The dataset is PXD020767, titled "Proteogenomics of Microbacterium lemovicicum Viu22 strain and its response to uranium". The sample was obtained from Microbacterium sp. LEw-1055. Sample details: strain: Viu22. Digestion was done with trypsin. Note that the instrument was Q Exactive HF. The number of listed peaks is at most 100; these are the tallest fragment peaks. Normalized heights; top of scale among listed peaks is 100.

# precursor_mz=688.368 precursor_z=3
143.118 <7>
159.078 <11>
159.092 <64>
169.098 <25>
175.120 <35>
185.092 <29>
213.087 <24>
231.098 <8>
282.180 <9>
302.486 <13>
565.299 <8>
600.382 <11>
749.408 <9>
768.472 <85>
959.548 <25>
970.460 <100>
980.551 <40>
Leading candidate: ASPSRGDLADIPDPALQALR
ID confidence: 90%
Mods: none
Matched intensity: 73%
Cleavages seen: 6 of 19
Observed mass: 2062.082 Da
Peaks accounted for:
* 159.078 = b2
* 169.098 = internal-PA
* 175.120 = y1
* 185.092 = internal-SP
* 213.087 = internal-PD
* 282.180 = internal-PAL
* 600.382 = y5
* 768.472 = y7
* 970.460 = b10
* 980.551 = y9